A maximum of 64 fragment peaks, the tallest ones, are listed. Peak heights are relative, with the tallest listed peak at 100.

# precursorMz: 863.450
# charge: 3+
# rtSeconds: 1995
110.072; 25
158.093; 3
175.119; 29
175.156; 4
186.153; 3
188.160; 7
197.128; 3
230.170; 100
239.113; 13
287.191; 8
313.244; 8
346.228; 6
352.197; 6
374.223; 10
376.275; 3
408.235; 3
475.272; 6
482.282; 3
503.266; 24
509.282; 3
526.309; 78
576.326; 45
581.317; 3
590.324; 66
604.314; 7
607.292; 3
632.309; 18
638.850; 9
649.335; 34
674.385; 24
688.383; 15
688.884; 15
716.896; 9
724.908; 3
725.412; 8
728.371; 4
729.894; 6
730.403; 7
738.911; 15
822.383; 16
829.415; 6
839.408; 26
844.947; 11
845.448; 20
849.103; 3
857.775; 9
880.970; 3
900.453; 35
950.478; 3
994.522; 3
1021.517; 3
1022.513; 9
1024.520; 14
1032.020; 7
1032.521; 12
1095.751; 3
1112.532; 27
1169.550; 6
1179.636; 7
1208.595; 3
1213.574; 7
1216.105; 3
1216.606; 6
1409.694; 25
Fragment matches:
230.170 whole tag
526.309 y4
590.324 b6 2+
900.453 y8
175.119 y1
1112.532 y10
1409.694 y13
110.072 imm(H)
503.266 b3
845.448 b11 2+ M+1
632.309 b4
822.383 b5
688.884 b8 2+ M+1
738.911 b9 2+
688.383 b8 2+
239.113 TH internal
1032.521 b15 2+ M+1
844.947 b11 2+
374.223 b2
857.775 parent-NH3 3+
638.850 b7 2+
287.191 b1
1032.020 b15 2+
1213.574 y11
604.314 a4
1179.636 b6
475.272 a3
346.228 a2
352.197 THL internal
829.415 y7
728.371 y6
197.128 PV internal
509.282 y4-NH3
158.093 y1-NH3
581.317 b6-H2O 2+
607.292 y11 2+
408.235 y3-NH3
Sequence: (tmt)-GSEEW(kyn)K(tmt)PVTPDATSDTHLR
Certainty: strong, 90%
PTMs: a TMT 6/10/11-plex tag on the N-terminus, oxidation to kynurenine on W5 and a TMT 6/10/11-plex tag on K6
Elemental formula: C106[13C]8H180N28[15N]2O38
Calculated mass: 2587.3284 Da
Matched intensity: 72%
Bonds covered: 14 of 18
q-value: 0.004

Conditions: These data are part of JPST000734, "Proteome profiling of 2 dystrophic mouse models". Taxonomy: Mus musculus. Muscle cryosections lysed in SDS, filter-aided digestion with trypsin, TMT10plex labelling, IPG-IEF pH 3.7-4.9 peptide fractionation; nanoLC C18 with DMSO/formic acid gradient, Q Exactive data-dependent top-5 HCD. Recorded for this sample: strain: C57BL/6 background; material: tibialis anterior muscle; health: mixed: healthy and Duchenne muscular dystrophy models; multiplexed genotypes: wild type, mdx, mdx52 (3 mice each); fraction: IEF fraction 58. The digestion used trypsin. The mass spectrometer used was Q Exactive, with HCD as the fragmentation method.